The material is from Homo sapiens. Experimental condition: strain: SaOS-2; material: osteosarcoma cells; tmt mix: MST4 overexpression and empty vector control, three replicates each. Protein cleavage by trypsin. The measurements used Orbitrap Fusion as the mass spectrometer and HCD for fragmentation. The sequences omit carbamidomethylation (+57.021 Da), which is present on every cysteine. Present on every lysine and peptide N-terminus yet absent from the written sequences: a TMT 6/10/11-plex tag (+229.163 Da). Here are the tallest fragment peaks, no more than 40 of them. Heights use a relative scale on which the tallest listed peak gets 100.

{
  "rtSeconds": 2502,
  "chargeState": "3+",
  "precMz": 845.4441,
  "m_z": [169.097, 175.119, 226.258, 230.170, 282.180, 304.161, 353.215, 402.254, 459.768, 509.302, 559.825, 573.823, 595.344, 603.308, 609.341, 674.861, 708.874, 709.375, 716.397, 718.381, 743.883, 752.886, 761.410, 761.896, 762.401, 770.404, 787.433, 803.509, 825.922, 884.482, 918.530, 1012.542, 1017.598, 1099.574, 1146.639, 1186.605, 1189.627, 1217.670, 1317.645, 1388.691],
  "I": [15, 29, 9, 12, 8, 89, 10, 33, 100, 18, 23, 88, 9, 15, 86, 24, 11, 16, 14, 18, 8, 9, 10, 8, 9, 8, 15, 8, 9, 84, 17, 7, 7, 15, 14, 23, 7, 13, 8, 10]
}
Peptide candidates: {"KTDDVEAMSSQPALALDER": "99%"}
Modified residues: only the fixed ones
Intensity explained: 92%
Bonds covered: 14 of 18
Protein match: Microtubule-associated protein 1B (MAP1B, P46821)
Peak annotations:
175.119	y1
304.161	y2
603.308	y5
716.397	y6
787.433	y7
884.482	y8
1012.542	y9
1099.574	y10
1186.605	y11
1317.645	y12
1388.691	y13
803.509	b3
402.254	b3++
918.530	b4
459.768	b4++
1017.598	b5
509.302	b5++
1146.639	b6
573.823	b6++
1217.670	b7
609.341	b7++
674.861	b8++
718.381	b9++
761.896	b10++
825.922	b11++
770.404	y7-NH3
709.375	b9-H2O++
752.886	b10-H2O++
169.097	int(PA)
282.180	int(PAL)
353.215	int(PALA)
230.170	whole tag
762.401	b10++ 13C